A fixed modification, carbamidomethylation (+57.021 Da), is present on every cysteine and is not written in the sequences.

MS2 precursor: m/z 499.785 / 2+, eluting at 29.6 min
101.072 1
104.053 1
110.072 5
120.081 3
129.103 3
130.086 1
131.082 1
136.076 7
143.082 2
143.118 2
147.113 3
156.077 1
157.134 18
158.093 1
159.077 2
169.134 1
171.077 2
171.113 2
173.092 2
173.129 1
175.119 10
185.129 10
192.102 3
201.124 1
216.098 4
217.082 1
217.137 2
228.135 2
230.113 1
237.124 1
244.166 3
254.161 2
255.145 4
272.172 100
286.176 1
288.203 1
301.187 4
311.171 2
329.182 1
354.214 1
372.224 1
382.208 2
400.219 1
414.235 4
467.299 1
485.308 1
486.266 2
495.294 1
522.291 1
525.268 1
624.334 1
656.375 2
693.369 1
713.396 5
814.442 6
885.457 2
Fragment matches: 175.119: y1 | 272.172: y2 | 486.266: y4 | 656.375: y6 | 713.396: y7 | 814.442: y8 | 185.129: b2 | 286.176: b3 | 400.219: b5 | 158.093: y1-NH3 | 254.161: y2-H2O | 255.145: y2-NH3 | 382.208: b5-H2O | 495.294: b6-H2O | 157.134: a2 | 372.224: a5 | 131.082: int. TG-CO | 143.118: int. GI-CO | 159.077: int. TG | 171.113: int. GI | 173.092: int. AT | 216.098: int. TGG | 228.135: int. GGI | 230.113: int. ATG | 329.182: int. TGGI
Putative IDs:
- LATGGIVDPR | firm
Modifications: none | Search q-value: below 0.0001 | Stretches of unproven order: L1-A2, V7-D8

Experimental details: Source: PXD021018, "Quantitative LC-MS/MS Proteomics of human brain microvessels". Origin (species): Homo sapiens. Sample conditions: material: brain microvessels; extract: tryptic peptides (FASP). The proteins were cleaved with trypsin. The instrument was Q Exactive HF, and the fragmentation method was HCD.